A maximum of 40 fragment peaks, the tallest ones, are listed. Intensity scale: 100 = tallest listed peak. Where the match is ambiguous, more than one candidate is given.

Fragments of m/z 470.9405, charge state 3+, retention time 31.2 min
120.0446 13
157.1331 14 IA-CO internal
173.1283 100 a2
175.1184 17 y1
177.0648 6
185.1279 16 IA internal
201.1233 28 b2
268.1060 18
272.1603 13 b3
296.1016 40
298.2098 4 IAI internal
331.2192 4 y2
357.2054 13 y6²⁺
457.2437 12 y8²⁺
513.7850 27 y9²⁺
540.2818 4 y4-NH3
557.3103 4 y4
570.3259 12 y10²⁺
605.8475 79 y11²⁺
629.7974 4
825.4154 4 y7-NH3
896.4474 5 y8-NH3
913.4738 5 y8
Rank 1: SIAIIAEGVPERR (confident)
Mods: none; Molecular formula: C61H107N19O19; Intensity explained: 82%; Backbone bonds with an ion: 8 of 12; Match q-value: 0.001

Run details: Live conidia washed in ammonium bicarbonate, shaved with trypsin for 5 min, filtered and dried; secreted proteins purified by C4 SPE and digested. Nano-RSLC C18 reversed-phase, Q Exactive Plus/HF, positive mode, Top10 DDA with HCD. Digested with trypsin.